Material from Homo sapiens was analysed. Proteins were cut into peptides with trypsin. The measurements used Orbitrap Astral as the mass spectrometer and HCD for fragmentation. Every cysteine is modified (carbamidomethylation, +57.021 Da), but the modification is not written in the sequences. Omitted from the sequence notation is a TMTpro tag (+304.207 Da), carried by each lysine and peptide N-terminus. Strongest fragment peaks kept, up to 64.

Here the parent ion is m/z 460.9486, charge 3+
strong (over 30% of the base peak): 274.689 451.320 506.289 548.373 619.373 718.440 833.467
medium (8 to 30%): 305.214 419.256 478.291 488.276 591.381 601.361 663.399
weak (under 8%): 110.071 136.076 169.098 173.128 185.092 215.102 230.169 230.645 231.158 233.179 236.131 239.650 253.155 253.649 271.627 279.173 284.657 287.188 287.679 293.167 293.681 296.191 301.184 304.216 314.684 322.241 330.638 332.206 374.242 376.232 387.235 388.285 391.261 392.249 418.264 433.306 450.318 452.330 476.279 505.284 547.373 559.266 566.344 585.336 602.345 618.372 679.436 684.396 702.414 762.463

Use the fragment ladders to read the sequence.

Precursor record: m/z 460.9486 | charge 3+ | neutral mass 1379.824 Da.

y series | from C-terminus | start H2O + H+ (19.018):
y1 451.320: +432.302 = K(+304.21)
y2 548.373: +97.053 = P
y3 663.399: +115.026 = D
y4 762.463: +99.064 = V
The gap from the last y ion to the whole peptide (MH+) is 618.37, which corresponds to an unassigned stretch

b ladder as read from the N-terminus, with a proton (1.007) as the base:
b1 419.256: +418.249 = N with the terminal +304.21
b2 506.289: +87.033 = S
b3 619.373: +113.084 = L/I
b4 718.440: +99.067 = V
b5 833.467: +115.027 = D
From the last b ion to the whole peptide (MH+ - H2O): 529.35 = a gap that could be K(+304.21) + P

We match the spectrum to NSIVDPK, calculated mass 1379.827 Da. Note that the steps do not separate L from I.

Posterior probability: 98%
Peak labels: [(451.320, "y1"), (548.373, "y2"), (274.689, "y2 2+"), (663.399, "y3"), (332.206, "y3 2+"), (762.463, "y4"), (419.256, "b1"), (506.289, "b2"), (619.373, "b3"), (718.440, "b4"), (833.467, "b5"), (433.306, "y1-H2O"), (488.276, "b2-H2O"), (601.361, "b3-H2O"), (602.345, "b3-NH3"), (391.261, "a1"), (478.291, "a2"), (591.381, "a3"), (215.102, "internal VD"), (305.214, "whole tag")]